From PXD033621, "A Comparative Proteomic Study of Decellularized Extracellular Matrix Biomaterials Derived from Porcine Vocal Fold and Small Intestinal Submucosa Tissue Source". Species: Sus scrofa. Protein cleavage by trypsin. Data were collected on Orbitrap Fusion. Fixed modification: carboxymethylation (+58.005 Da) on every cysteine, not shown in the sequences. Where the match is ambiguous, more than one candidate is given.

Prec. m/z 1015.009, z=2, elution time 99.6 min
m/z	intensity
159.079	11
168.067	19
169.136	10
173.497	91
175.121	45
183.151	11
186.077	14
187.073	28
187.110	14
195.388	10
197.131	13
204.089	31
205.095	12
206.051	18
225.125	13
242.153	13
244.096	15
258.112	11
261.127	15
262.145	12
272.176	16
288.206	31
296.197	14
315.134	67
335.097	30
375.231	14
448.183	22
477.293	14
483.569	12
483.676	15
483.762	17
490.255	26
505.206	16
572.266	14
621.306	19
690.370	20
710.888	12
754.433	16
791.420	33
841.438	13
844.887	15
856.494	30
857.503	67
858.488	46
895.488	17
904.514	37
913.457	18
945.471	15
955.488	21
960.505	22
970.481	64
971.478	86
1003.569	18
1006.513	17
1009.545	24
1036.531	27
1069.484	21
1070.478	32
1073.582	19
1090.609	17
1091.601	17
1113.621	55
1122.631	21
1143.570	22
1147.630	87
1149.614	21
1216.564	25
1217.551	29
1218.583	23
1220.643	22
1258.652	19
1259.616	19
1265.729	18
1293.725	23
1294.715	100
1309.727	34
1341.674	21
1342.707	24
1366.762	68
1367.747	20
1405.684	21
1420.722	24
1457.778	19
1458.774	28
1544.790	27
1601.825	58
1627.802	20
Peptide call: GEQIGSYFGSVLTTVDIDK - very strong, 99%
PTMs: none
Share of listed intensity explained: 29%
Residues the ladder does not order: G1-E2, T14-V15, D18-K19
Marked peaks: 1294.72 y12; 1147.63 y11; 315.13 b3; 1601.83 y15; 904.51 y8; 791.42 y7; 187.07 b2; 1458.77 y13 iso1; 1544.79 y14; 490.26 y4; 690.37 y6; 1457.78 y13; 1073.58 y10-NH3; 913.46 y17-NH3 2+; 1003.57 y9; 1006.51 p-NH3 2+; 1090.61 y10; 375.23 y3; 572.27 b6; 262.15 y2; 159.08 a2